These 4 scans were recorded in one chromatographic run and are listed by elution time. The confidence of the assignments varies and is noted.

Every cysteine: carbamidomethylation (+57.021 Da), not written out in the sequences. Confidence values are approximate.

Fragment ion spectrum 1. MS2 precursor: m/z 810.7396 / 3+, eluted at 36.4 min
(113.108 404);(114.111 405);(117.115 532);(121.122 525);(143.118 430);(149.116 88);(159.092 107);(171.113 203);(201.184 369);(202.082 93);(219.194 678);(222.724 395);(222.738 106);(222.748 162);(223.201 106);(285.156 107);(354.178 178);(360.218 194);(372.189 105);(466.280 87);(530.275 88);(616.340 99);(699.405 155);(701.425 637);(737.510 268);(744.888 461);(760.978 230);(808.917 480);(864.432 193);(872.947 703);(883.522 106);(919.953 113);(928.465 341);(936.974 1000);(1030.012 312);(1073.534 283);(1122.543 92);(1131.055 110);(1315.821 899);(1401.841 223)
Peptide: GLNSWQQQQQ[+0.9840]QQQQPRPPPR
Probability: 30%
Alternatives: GLNSWQQQQ[+0.9840]QQQQQPRPPPR (25%); GLNSWQQQQQQQQQ[+0.9840]PRPPPR (15%); GLNSWQQQQQQQ[+0.9840]QQPRPPPR (10%)
Assigned peaks (top candidate): a2 (143.118), immonium W (159.092), b2 (171.113), int. NS (202.082), b3 (285.156), b4-H2O (354.178), y6 2+ (360.218), b4 (372.189), y4 (466.280), y10 2+ (616.340), y12 2+ (744.888), y13 2+ (808.917), y14-NH3 2+ (864.432), y14 2+ (872.947), y15-NH3 2+ (928.465), y15 2+ (936.974), y16 2+ (1030.012), y17 2+ (1073.534)

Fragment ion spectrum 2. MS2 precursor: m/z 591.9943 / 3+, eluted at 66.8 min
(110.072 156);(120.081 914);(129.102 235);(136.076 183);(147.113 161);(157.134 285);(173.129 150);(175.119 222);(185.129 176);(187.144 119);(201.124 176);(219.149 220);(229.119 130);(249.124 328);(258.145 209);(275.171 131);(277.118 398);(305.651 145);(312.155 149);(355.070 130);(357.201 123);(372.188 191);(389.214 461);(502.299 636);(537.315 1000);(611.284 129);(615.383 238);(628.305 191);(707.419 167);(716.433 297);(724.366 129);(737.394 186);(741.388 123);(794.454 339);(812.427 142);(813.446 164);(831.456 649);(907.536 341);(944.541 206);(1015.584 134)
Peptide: [+43.0058]-QTGKTSIAIDTIINQK
Probability: 99%
Cleavages seen: 9 of 15; Protein's organism: Homo sapiens; Order taken from the database: Q1-I7
Assigned peaks: y1-H2O (129.102), y1 (147.113), y2-NH3 (258.145), y2 (275.171), y3-NH3 (372.188), y3 (389.214), y4 (502.299), y5 (615.383), b6-H2O (628.305), y6 (716.433), b7-H2O (741.388), b8-H2O (812.427), y7-H2O (813.446), y7 (831.456), y8 (944.541), y9 (1015.584)

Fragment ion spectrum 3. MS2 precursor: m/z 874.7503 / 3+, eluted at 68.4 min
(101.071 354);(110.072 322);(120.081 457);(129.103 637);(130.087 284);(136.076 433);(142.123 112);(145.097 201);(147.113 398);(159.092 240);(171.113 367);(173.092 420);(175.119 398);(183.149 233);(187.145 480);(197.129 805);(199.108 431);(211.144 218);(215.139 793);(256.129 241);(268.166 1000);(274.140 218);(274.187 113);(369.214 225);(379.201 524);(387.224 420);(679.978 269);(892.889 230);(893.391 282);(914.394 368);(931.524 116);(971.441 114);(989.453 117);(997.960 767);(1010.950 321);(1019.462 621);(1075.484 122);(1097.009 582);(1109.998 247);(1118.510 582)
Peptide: LTATPTPLGGMTGFHMQ[+0.9840]TEDRTMK
Probability: 90%
Cleavages seen: 6 of 23; Protein's organism: Homo sapiens; Order taken from the database: L1-T2, A3-T4, P5-T6, P7-L8, G9-R21, T22-M23
Assigned peaks: immonium H (110.072), immonium F (120.081), y1-H2O (129.103), y1-NH3 (130.087), int. TA-CO (145.097), y1 (147.113), int. LG (171.113), int. TA (173.092), int. PL-CO (183.149), a2 (187.145), b2-H2O (197.129), int. TP (199.108), int. PL (211.144), b2 (215.139), int. TAT-H2O (256.129), b3-H2O (268.166), int. TAT (274.140), b4-H2O (369.214), y3 (379.201), b4 (387.224), y16 2+ (914.394), y18-NH3 2+ (1010.950), y18 2+ (1019.462), y20-NH3 2+ (1109.998), y20 2+ (1118.510)

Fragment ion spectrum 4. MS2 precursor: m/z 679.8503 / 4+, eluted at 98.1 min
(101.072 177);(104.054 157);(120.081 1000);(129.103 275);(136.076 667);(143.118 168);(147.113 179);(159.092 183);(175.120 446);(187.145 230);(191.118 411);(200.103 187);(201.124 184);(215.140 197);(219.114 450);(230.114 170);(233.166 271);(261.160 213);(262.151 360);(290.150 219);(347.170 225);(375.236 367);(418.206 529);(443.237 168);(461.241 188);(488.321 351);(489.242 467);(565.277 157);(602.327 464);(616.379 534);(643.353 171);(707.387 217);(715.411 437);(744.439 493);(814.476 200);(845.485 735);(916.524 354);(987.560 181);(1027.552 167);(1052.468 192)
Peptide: FLEAPVSGNQQLSNDGMLVILAAGDR with an M+1 precursor
Probability: 90%
Cleavages seen: 10 of 25; Protein's organism: Homo sapiens; Order taken from the database: F1-L2, E3-A4, P5-L18
Assigned peaks: immonium Q (101.072), immonium M (104.054), immonium F (120.081), y1 (175.120), int. AAG (200.103), a2 (233.166), b2 (261.160), y2 (290.150), y3 (347.170), y4 (418.206), b4 (461.241), y5 (489.242), y6 (602.327), y7 (715.411), y8 (814.476)

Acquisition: Derived from Homo sapiens. Sample details: material: kidney tissue; method: LC-MS/MS, Q Exactive HF. Digestion: trypsin. Fragmentation was carried out by HCD.